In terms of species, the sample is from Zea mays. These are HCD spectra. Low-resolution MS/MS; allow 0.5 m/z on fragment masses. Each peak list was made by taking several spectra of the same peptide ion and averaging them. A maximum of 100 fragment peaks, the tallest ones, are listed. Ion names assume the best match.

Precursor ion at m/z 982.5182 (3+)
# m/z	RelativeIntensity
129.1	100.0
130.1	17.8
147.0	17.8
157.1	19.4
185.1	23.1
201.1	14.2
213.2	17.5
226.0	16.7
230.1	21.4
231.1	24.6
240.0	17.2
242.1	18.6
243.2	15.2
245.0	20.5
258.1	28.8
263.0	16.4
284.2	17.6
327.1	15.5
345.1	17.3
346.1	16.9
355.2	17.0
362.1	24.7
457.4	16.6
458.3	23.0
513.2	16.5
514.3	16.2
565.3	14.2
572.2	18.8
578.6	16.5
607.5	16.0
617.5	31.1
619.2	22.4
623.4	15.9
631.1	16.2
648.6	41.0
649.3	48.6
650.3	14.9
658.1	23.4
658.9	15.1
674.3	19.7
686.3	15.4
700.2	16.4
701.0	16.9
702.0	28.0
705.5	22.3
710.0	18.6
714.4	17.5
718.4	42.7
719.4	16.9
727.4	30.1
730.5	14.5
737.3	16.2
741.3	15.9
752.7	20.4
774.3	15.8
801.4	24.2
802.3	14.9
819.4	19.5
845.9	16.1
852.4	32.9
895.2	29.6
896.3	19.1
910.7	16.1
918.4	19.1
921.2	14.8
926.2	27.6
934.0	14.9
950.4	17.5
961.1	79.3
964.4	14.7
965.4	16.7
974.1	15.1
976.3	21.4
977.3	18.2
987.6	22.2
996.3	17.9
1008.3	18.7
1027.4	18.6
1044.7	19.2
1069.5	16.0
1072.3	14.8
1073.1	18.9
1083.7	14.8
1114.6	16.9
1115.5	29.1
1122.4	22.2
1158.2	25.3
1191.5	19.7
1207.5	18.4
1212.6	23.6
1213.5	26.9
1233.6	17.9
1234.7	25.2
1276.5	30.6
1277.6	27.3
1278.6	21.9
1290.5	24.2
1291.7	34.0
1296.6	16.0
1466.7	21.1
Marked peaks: 129.1 [y1-H2O], 147.0 [y1], 157.1 [a2], 185.1 [b2], 345.1 [y3-NH3], 362.1 [y3], 565.3 [b5], 607.5 [b11++], 674.3 [a6], 705.5 [b13-H2O++], 714.4 [b13++], 718.4 [y7], 719.4 [y7 13C], 801.4 [b7], 819.4 [y8], 918.4 [y9], 1027.4 [b9], 1073.1 [y20++], 1114.6 [b20++], 1191.5 [b22++ or y22++], 1213.5 [b11], 1277.6 [y12], 1278.6 [y12 13C], 1296.6 [b12-H2O]
Plausible peptides:
* ALNEHHVLLEGTLLKPN[+0.9840]M[+15.9949]VTPGSDSKK, 99%
Modifications: deamidation on N17 and oxidation on M18; Share of listed intensity explained: 27%; Source protein: Fructose-bisphosphate aldolase, cytoplasmic isozyme (P08440); Protein positions: 211-237; Organism: Zea mays; Order not shown by the fragments: A1-L2, N3-H5, H6-V7, E10-G11, T12-L13, L14-K15, P16-M18, P21-D24, S25-K26